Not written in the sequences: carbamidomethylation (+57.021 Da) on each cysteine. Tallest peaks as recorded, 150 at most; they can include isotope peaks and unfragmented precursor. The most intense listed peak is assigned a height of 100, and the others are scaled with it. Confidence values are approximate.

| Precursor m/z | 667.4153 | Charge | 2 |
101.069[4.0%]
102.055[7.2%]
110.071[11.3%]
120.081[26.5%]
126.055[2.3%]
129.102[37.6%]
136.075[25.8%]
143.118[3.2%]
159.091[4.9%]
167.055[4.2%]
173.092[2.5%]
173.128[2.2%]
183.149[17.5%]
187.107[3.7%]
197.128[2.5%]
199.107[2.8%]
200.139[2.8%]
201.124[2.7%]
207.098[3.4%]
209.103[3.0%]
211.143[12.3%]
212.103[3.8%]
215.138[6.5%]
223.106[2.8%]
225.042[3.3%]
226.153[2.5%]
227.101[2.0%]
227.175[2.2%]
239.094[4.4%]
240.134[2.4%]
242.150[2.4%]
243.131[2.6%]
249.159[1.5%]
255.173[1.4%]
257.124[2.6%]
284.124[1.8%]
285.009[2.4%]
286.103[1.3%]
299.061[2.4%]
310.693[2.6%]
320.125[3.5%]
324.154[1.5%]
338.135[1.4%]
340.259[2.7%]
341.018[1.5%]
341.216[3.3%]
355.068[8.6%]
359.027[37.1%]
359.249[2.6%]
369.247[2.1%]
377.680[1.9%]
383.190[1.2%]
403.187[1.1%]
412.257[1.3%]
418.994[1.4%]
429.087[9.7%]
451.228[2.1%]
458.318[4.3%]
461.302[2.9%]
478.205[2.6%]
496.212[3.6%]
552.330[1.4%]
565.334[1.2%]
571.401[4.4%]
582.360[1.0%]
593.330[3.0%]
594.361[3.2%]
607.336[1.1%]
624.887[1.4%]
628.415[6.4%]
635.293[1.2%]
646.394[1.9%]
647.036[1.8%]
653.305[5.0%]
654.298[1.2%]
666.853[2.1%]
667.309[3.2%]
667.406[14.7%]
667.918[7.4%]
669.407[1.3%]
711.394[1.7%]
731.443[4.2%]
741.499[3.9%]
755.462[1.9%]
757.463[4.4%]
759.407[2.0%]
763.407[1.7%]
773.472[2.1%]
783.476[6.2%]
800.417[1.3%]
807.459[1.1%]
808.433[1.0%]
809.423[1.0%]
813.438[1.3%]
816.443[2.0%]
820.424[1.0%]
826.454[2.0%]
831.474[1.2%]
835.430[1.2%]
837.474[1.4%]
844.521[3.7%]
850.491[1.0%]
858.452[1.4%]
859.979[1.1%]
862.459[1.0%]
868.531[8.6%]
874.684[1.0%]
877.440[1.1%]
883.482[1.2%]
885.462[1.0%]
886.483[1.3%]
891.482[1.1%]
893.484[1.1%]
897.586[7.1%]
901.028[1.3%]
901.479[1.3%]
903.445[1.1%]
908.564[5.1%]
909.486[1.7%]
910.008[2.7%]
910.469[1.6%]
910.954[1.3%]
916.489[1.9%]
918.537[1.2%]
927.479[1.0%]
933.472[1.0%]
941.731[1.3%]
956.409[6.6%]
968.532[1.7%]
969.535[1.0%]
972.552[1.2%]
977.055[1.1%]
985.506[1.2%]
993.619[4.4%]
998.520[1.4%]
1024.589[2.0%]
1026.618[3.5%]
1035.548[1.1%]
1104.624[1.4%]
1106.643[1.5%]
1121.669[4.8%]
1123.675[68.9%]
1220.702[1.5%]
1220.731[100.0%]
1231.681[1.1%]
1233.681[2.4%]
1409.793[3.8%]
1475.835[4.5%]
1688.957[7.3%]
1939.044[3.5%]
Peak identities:
ion	m/z
y(5)	571.401
y(6)	628.415
y(7)	741.499
y(9)	897.586
y(10)	1026.618
y(11)	1123.675
y(12)	1220.731
b(2)	211.143
b(6)	593.330
y(11)-NH3	1106.643
a(2)	183.149
a(6)	565.334
int. LGA	242.150
int. PEG	284.124
int. PPE	324.154
int. VLGA	341.216
int. PEGV	383.190
immonium E	102.055
ID: LPPEGVLGALLRV
Certainty: 0.99
Modifications: none
Elemental formula: C62H108N16O16
Monoisotopic mass: 1332.8129 Da
Precursor mass error: +2.3 ppm
Matched intensity: 35%
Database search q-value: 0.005
Protein match: ProSAAS (PCSK1N, Q9UHG2)
Location: 230-242

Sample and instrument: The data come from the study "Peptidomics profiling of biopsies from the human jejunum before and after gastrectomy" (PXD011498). Material from Homo sapiens was analysed. Experimental condition: material: jejunum biopsy tissue; extract: peptides, guanidine HCl homogenate, acetonitrile precipitation, HLB solid phase extraction, reduced and alkylated. There was no protease digestion in this experiment. Instrument: Q Exactive.